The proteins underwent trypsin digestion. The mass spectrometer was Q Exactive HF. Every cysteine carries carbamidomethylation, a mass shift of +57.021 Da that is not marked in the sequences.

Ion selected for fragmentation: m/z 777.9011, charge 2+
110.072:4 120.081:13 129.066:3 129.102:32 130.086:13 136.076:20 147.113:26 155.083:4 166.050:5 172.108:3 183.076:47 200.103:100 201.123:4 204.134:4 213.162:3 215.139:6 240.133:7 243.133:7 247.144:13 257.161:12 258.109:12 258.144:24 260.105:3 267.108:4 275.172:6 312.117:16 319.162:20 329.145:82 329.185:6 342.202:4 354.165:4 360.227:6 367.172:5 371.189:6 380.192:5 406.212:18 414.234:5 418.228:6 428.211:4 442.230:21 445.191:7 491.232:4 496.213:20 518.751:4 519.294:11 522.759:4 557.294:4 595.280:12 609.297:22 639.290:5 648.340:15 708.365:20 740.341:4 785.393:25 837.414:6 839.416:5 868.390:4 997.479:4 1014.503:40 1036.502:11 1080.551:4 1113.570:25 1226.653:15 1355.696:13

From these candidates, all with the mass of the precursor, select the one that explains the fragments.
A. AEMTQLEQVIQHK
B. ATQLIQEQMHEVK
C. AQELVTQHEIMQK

(C)
b and y ions that find a matching peak: 1 for A, 2 for B and 16 for C.

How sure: 99%
Fragment matches: 200.103 b2, 329.145 b3, 183.076 b2-17, 1014.503 y8, 129.102 y1-18, 147.113 y1, 785.393 y6, 1113.570 y9, 258.144 y2-17, 442.230 b4, 496.213 int(TQHE), 406.212 y3, 312.117 b3-17, 1226.653 y10, 648.340 y5, 130.086 y1-17, 1355.696 y11, 257.161 y2-18, 258.109 int(QE), 519.294 y4, 1036.502 b9, 243.133 int(EL), 215.139 int(EL-28), 371.189 int(QEL), 275.172 y2, 414.234 a4, 380.192 int(HEI), 367.172 int(TQH), 997.479 y8-17, 201.123 int(VT), 267.108 int(HE), 557.294 y9(2+), 110.072 imm. H, 342.202 int(ELV), 518.751 b9(2+), 172.108 a2, 260.105 int(MQ)